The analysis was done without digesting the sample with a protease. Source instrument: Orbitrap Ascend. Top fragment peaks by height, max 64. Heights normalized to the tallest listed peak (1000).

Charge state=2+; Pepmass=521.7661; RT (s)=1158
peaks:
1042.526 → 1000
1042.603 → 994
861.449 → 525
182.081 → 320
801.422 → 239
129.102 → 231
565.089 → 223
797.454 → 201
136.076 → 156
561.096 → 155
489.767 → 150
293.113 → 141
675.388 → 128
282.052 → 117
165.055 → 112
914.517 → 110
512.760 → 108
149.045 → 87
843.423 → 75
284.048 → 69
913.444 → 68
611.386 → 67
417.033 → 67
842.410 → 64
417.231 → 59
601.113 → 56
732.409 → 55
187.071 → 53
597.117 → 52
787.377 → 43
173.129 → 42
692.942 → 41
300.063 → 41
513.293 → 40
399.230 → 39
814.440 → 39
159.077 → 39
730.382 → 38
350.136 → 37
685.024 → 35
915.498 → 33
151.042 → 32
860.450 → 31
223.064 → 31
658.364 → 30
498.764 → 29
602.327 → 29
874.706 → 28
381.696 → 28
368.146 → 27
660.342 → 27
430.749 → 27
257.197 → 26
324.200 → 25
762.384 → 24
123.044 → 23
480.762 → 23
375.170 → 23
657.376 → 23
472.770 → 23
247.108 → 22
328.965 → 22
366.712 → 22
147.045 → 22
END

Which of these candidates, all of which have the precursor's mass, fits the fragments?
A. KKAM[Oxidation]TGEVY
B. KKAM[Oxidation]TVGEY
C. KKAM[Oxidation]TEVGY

Answer: B

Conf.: 0.99
Peak labels:
y1 +Y: 182.081
y3 +GE: 368.146
b2 +KK: 257.197
b6: 675.388
b7 +G: 732.409
b7^2: 366.712
b8 +E: 861.449
y2-H2O: 293.113
y3-H2O: 350.136
b6-CH4SO: 611.386
b6-H2O: 657.376
b6-NH3: 658.364
b8-CH4SO: 797.454
precursor-CH4SO^2: 489.767
precursor-H2O^2: 512.760
precursor: 1042.526
Y immonium: 136.076